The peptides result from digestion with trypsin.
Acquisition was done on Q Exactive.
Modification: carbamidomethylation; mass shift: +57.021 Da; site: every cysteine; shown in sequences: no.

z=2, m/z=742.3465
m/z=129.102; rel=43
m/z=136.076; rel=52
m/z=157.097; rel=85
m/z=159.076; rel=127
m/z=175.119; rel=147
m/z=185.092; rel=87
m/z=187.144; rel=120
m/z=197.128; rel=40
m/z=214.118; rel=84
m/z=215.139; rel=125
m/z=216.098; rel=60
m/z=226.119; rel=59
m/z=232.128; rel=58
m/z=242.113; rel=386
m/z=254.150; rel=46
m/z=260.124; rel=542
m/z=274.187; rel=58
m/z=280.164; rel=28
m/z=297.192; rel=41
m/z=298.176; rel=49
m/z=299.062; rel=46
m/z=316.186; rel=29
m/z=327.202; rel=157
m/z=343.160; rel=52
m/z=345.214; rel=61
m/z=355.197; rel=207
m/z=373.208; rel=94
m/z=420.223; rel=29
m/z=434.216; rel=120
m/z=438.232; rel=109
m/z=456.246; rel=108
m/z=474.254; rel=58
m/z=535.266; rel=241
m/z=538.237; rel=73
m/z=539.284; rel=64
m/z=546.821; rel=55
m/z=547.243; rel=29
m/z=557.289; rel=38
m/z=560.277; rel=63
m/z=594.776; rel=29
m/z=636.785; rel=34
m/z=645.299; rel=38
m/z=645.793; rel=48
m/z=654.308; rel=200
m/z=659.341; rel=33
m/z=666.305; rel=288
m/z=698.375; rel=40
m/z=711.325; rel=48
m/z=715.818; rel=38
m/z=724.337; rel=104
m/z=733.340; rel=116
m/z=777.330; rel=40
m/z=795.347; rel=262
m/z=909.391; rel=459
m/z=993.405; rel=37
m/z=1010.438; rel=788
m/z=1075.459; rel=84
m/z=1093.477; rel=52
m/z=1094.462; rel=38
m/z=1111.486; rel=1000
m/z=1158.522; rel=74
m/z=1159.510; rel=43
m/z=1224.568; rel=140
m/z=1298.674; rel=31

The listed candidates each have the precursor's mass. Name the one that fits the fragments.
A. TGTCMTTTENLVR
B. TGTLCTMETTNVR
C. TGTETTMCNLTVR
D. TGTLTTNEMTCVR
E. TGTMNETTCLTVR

Choose D, TGTLTTNEMTCVR. Count of matched b and y ions: 5 for A, 7 for B, 5 for C, 14 for D and 5 for E.

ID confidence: secure, 99%
Marked peaks: 175.12 is y1, 274.19 is y2, 434.22 is y3, 535.27 is y4, 666.31 is y5, 795.35 is y6, 909.39 is y7, 1010.44 is y8, 1111.49 is y9, 1224.57 is y10, 159.08 is b2, 260.12 is b3, 373.21 is b4, 474.25 is b5, 777.33 is y6-H2O, 993.41 is y8-NH3, 1093.48 is y9-H2O, 1094.46 is y9-NH3, 547.24 is y9-H2O^2, 654.31 is y11-H2O^2, 242.11 is b3-H2O, 355.20 is b4-H2O, 456.25 is b5-H2O, 557.29 is b6-H2O, 232.13 is a3, 345.21 is a4, 733.34 is p-H2O^2, 187.14 is internal TL-CO, 197.13 is internal TL-H2O, 215.14 is internal TL, 216.10 is internal TN, 298.18 is internal TLT-H2O, 316.19 is internal TLT